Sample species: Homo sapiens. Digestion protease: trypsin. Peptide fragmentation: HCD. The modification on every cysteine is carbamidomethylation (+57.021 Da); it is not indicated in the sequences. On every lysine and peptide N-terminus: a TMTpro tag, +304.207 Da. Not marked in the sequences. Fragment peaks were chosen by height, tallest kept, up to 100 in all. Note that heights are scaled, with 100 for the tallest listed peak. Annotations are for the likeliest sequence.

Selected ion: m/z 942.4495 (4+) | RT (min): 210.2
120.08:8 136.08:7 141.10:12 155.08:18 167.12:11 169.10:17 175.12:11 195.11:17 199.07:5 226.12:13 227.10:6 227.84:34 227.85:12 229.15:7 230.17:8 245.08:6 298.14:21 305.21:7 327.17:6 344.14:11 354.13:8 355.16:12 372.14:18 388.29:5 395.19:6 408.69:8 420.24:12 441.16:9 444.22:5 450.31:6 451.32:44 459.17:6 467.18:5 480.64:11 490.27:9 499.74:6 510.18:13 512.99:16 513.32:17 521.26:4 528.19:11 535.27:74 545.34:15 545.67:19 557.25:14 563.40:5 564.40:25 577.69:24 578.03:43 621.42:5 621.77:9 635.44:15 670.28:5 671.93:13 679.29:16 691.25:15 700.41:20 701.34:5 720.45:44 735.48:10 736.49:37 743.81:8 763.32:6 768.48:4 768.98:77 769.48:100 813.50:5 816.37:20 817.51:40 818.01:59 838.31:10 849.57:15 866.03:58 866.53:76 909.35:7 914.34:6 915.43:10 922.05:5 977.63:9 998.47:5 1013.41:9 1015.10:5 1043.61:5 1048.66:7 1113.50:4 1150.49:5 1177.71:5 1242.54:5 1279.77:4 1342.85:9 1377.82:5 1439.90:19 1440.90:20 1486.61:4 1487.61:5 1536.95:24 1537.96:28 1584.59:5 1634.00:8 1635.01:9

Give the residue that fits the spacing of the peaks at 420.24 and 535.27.
The separation is 115.03, consistent with aspartate (D) at residue mass 115.03.

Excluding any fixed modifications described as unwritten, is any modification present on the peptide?
Yes. What should be reported: phosphorylation on S4 and phosphorylation on T7.

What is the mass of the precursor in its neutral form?
The neutral mass is 3765.769 Da, from (m/z − 1.00728) × 4.

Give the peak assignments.
175.12 (y1 +R), 490.27 (y4 +PAF), 700.41 (y6 +PL), 813.50 (y7 +L), 1342.85 (y9 +PK), 671.93 (y9++), 1439.90 (y10 +P), 720.45 (y10++), 480.64 (y10+++), 1536.95 (y11 +P), 768.98 (y11++), 512.99 (y11+++), 1634.00 (y12 +P), 817.51 (y12++), 545.34 (y12+++), 866.03 (y13++ +P), 577.69 (y13+++), 420.24 (b1 +D), 535.27 (b2 +D), 914.34 (b5 +PS[Phospho]D), 1013.41 (b6 +V), 701.34 (b4-H3PO4), 816.37 (b5-H3PO4), 915.43 (b6-H3PO4), 1584.59 (b11-H3PO4), 226.12 (int(GPA)), 298.14 (int(PAE)), 355.16 (int(EGPA)), 395.19 (int(PAEP)), 120.08 (imm. F), 305.21 (cleaved tag), 513.32 (y11+++ isotope), 545.67 (y12+++ isotope), 578.03 (y13+++ isotope), 769.48 (y11++ isotope), 818.01 (y12++ isotope), 866.53 (y13++ isotope), 1440.90 (y10 isotope), 1537.96 (y11 isotope), 1635.01 (y12 isotope)

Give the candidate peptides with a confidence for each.
1. DDPS[Phospho]DVT[Phospho]DEDEGPAEPPPPPKLPLPAFR, 99%

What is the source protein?
Rab-like protein 6 (RABL6, Q3YEC7), residues 593 to 620.

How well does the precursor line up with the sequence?
Calculated m/z 942.4501 implies an error of -0.6 ppm.